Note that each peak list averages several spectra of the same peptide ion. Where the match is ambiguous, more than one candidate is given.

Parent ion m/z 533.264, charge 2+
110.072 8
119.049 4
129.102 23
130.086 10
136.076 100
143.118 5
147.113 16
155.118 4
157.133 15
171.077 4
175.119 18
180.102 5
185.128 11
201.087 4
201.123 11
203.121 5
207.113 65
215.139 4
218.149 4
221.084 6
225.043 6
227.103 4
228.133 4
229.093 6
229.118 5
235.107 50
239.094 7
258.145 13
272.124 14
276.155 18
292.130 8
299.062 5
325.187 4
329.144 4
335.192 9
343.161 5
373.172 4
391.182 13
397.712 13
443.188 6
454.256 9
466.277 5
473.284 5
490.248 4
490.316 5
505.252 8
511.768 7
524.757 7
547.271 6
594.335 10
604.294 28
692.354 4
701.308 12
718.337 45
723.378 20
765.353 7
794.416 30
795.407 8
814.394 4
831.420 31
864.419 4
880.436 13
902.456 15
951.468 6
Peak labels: 147.113 y1 | 276.155 y2 | 391.182 y3 | 490.248 y4 | 547.271 y5 | 604.294 y6 | 718.337 y7 | 831.420 y8 | 902.456 y9 | 235.107 b2 | 129.102 y1-18 | 130.086 y1-17 | 258.145 y2-18 | 373.172 y3-18 | 701.308 y7-17 | 814.394 y8-17 | 207.113 a2 | 157.133 int. AI-28 | 185.128 int. AI | 228.133 int. IN | 229.093 int. NGG | 272.124 int. GVD | 329.144 int. GGVD | 136.076 immonium Y
Proposed peptides: {"YAINGGVDEK": "almost certain"}
Modifications: none; Elemental formula: C46H72N12O17; Calculated monoisotopic mass: 1064.5138 Da; Intensity explained: 63%; Backbone bonds with an ion: 9 of 9

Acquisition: Sample: Escherichia coli. These are HCD spectra.